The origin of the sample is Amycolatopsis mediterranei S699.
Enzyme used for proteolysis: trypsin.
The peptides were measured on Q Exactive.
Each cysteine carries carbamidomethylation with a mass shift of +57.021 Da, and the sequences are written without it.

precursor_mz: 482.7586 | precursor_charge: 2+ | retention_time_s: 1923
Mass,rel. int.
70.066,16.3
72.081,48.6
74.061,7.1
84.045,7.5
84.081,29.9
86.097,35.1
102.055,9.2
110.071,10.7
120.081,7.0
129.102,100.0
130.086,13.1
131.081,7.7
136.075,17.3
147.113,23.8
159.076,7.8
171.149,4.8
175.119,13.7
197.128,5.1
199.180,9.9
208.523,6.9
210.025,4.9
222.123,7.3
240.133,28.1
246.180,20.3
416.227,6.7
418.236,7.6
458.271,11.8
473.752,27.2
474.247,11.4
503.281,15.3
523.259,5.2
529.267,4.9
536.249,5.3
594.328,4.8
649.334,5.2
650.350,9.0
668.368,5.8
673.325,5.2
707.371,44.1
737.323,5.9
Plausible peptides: {"EKGFGAEVK": 0.99}
Modified residues: none | Molecular formula: C43H69N11O14 | Precursor mass error: +0.1 ppm | Share of listed intensity explained: 65% | Protein: Glutamyl-tRNA(Gln) amidotransferase subunit A (gatA, A0A9R0NT75) | Residues: 356-364 | Organism: Amycolatopsis mediterranei | Observed mass: 963.503 Da
Interpreted peaks: 72.081 imm V, 84.045 imm E-H2O, 84.081 imm K-NH3, 102.055 a1+, 120.081 imm F, 129.102 y1-H2O+, 130.086 y1-NH3+, 147.113 y1+, 240.133 b2-H2O+, 246.180 y2+, 418.236 y8++, 473.752 p-H2O++, 474.247 p-NH3++, 503.281 y5+, 650.350 y6+, 707.371 y7+